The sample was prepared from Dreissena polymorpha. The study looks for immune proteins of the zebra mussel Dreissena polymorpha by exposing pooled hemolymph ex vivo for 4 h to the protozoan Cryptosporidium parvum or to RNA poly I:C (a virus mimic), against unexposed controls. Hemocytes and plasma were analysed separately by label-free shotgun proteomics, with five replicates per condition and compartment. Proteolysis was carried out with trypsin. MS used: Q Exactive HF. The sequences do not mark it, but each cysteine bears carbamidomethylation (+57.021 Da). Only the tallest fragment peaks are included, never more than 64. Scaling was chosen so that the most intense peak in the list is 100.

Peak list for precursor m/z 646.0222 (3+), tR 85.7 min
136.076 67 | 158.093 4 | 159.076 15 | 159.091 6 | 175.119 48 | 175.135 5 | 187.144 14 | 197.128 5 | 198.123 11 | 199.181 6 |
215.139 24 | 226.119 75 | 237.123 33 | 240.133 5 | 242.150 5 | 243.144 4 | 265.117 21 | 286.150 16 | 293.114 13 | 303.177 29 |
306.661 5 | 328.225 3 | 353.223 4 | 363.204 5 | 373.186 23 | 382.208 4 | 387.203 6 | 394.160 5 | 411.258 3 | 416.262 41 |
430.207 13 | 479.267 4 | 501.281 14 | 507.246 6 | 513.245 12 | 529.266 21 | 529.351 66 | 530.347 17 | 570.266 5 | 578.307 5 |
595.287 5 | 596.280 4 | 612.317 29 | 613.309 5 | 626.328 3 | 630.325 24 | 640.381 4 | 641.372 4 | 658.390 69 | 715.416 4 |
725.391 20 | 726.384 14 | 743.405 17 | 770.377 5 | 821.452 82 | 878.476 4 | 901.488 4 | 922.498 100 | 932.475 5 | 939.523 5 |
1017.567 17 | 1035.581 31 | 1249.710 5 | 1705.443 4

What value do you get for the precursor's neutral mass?
1935.045 Da, found by subtracting 1.00728 from the m/z and multiplying the difference by 3.

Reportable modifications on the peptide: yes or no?
No reportable modification.

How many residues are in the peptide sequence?
Length: 17 residues.

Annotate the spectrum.
y7 at 922.498, y6 at 821.452, internal PQ at 226.119, y5 at 658.390, Imm-Y at 136.076, y4 at 529.351, y1 at 175.119, y3 at 416.262, internal TY-CO at 237.123, y8 at 1035.581, y2 at 303.177, internal TL at 215.139, internal PQFGVT at 630.325, internal PQF at 373.186, internal TY at 265.117, y8-H2O at 1017.567, y2-NH3 at 286.150, b2 at 159.076, internal TL-CO at 187.144, internal YE at 293.114, internal PQFG at 430.207, b5-H2O at 513.245, internal PQ-CO at 198.123, internal LTYE at 507.246, b6-H2O at 570.266, internal LQ at 242.150, internal TL-H2O at 197.128, b8-H2O at 770.377, internal TYE at 394.160, y10 at 1249.710, y5-H2O at 640.381, b9 at 901.488, y1-NH3 at 158.093, internal TLL at 328.225

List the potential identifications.
SAPQFGVTLLTYELLQR (99%)

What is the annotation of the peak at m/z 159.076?
The signal at m/z 159.076 is annotated b2: the first 2 residues (SA), charge 1+.

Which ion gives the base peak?
m/z 922.498: y7, the last 7 residues (TYELLQR), charge 1+.